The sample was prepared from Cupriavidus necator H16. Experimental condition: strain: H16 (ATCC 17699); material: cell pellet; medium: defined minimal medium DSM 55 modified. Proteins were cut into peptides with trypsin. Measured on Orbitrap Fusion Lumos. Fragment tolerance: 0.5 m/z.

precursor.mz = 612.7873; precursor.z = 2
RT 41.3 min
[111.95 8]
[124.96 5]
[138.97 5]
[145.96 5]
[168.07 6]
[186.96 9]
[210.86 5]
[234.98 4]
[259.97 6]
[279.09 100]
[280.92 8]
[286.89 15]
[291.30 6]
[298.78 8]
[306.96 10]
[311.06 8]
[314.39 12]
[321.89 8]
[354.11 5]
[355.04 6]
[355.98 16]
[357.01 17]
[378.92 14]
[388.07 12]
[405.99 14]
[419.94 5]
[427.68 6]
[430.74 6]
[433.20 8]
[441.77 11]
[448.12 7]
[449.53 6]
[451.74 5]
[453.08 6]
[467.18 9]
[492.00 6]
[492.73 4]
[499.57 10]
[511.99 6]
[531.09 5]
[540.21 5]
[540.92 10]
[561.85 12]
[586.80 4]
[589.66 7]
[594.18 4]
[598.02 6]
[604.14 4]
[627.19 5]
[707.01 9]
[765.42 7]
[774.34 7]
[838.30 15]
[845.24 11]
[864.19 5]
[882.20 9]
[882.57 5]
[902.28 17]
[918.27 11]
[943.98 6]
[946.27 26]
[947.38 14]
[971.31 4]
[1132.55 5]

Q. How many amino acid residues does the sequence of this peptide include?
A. The peptide is 11 residues long.

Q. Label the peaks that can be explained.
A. {"y(2)": 279.09, "b(9)": 946.27, "b(9)+i": 947.38, "b(6)^2": 314.39, "b(8)": 845.24, "a(9)": 918.27, "y(4)-H2O": 433.20, "b(7)": 774.34, "y(5)": 598.02, "b(5)": 511.99, "b(6)": 627.19, "b(2)-NH3": 210.86}

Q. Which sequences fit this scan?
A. ARVANDM[Oxidation]ATPY, very high